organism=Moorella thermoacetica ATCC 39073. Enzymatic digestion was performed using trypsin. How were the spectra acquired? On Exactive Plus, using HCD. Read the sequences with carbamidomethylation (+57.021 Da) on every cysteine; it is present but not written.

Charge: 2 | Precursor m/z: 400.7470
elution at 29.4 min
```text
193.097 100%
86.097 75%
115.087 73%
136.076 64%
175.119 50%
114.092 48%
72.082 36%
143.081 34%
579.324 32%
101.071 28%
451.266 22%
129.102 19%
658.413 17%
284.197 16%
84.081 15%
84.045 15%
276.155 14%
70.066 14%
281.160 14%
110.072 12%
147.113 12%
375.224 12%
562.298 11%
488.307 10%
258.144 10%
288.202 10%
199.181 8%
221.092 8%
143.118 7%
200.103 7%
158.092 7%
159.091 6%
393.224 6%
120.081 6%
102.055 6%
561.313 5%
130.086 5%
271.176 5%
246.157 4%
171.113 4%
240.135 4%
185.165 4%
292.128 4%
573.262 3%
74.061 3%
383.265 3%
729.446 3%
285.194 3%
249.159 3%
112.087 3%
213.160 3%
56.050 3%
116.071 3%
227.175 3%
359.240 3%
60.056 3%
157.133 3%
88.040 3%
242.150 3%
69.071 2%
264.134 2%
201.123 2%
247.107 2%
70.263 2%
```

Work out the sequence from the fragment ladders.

The precursor at m/z 400.7470, charge 2+, has a neutral mass of 799.479 Da.

y series | from C-terminus | start H2O + H+ (19.018):
y1 147.113: +128.095 = K
y2 276.155: +129.042 = E
y3 375.224: +99.069 = V
y4 488.307: +113.083 = L/I
y6 658.413: +170.106 = possibly A + V, or G + L/I
y7 729.446: +71.033 = A
What is left from the last y ion to MH+: 71.04 = A

b ladder, starting at 1.007 for a proton, read from the N-terminus:
b2 143.081: +142.074 = possibly A + A
b3 200.103: +57.022 = G

From b 200.103, y 488.307 and the neutral mass: 113.08 = L/I

Calculated mass 799.480 Da; matched peptide AAGLLVEK. Note that the steps do not separate L from I.

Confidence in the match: confident
Interpreted peaks: 147.113 y1 +K | 276.155 y2 +E | 375.224 y3 +V | 488.307 y4 +L | 658.413 y6 +GL | 729.446 y7 +A | 143.081 b2 +AA | 200.103 b3 +G | 129.102 y1-H2O | 130.086 y1-NH3 | 258.144 y2-H2O | 115.087 a2 | 242.150 internal-AGL | 284.197 internal-GLL | 383.265 internal-GLLV | 72.082 imm(V) | 84.045 imm(E-H2O) | 84.081 imm(K-NH3) | 86.097 imm(L/I) | 102.055 imm(E)